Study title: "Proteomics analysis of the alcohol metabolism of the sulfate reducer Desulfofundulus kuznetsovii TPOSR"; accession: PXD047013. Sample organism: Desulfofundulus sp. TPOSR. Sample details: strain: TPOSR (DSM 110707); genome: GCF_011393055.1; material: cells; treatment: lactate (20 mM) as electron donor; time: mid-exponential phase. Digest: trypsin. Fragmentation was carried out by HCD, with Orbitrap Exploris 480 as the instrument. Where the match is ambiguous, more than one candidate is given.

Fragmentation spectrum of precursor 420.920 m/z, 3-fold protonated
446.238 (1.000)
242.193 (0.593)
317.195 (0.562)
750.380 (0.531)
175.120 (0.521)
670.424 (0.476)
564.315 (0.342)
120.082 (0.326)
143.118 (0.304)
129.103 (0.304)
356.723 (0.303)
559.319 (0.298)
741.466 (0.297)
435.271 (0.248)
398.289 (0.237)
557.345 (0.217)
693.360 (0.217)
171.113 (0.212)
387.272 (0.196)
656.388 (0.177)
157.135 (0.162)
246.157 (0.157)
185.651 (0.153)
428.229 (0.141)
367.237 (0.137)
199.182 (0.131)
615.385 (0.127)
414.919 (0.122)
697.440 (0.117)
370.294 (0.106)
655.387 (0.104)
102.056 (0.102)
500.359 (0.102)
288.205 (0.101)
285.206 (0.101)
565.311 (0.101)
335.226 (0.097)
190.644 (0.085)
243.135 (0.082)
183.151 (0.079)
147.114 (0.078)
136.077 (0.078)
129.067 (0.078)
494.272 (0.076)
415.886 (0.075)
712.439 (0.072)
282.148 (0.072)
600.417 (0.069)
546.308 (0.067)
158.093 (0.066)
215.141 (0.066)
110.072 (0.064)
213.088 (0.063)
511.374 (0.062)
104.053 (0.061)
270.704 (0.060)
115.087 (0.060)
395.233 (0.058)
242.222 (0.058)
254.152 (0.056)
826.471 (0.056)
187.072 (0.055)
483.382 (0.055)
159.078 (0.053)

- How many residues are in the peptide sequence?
  Number of residues: 10.

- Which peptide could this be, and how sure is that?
  RKIIGEEFIR
Est. probability: 0.99

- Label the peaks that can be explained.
  750.380 is y6, 175.120 is y1, 564.315 is y4, 120.082 is imm(F), 435.271 is y3, 398.289 is b3, 693.360 is y5, 414.919 is p-18^3+, 697.440 is b6, 370.294 is a3, 102.056 is imm(E), 288.205 is y2, 285.206 is b2, 190.644 is b3-18^2+, 546.308 is y4-18, 158.093 is y1-17, 511.374 is b4, 826.471 is b7, 483.382 is a4

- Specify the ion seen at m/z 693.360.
  The identity of the m/z 693.360 peak is y5: the last 5 residues (EEFIR), charge 1+.

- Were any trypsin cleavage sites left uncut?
  The count is 2, after R1 and K2.